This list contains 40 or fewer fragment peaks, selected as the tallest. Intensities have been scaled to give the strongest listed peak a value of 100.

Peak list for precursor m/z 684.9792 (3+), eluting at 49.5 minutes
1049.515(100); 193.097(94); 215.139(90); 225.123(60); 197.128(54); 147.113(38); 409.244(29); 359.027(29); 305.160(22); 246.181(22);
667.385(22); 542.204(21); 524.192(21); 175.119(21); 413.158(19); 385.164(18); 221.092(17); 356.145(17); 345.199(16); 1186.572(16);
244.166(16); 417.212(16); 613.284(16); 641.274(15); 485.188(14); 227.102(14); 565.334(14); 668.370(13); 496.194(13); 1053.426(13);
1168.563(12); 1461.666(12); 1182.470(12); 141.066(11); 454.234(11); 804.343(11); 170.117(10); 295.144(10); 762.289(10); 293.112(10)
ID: ELGYESGMHPEEEGVYVK
Match confidence: 90%
Lower-ranked matches: none
Modified residues: none; Formula: C90H133N21O32S; Theoretical neutral mass: 2051.9146 Da; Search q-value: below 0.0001; From protein: Carbamoyl phosphate synthase large chain (carB, A0A0B6AD44); Position in protein: 867-884; Organism: Priestia megaterium; Neutral mass: 2051.916 Da; Order not shown by the fragments: E1-E5, S6-M8, P10-E13, G14-V15
Fragment matches:
1049.515(100) [y9]; 193.097(94) [int(GY-CO)]; 215.139(90) [a2]; 225.123(60) [b2-H2O]; 197.128(54) [unassigned]; 147.113(38) [y1]; 409.244(29) [y3]; 359.027(29) [unassigned]; 305.160(22) [unassigned]; 246.181(22) [y2];
667.385(22) [unassigned]; 542.204(21) [int(PEEEG)]; 524.192(21) [unassigned]; 175.119(21) [unassigned]; 413.158(19) [int(SGMH)]; 385.164(18) [unassigned]; 221.092(17) [int(GY)]; 356.145(17) [int(PEE)]; 345.199(16) [unassigned]; 1186.572(16) [y10];
244.166(16) [unassigned]; 417.212(16) [unassigned]; 613.284(16) [unassigned]; 641.274(15) [int(PEEEGV)]; 485.188(14) [int(PEEE)]; 227.102(14) [int(PE)]; 565.334(14) [y5]; 668.370(13) [unassigned]; 496.194(13) [unassigned]; 1053.426(13) [unassigned];
1168.563(12) [y10-H2O]; 1461.666(12) [y13]; 1182.470(12) [unassigned]; 141.066(11) [unassigned]; 454.234(11) [unassigned]; 804.343(11) [unassigned]; 170.117(10) [unassigned]; 295.144(10) [unassigned]; 762.289(10) [unassigned]; 293.112(10) [int(YE)]

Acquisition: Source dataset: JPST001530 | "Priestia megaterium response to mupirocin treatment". Taxon: Priestia megaterium NBRC 15308 = ATCC 14581. Experimental condition: strain: NBRC 15308 (ATCC 14581). The digesting enzyme was trypsin. Run on Q Exactive.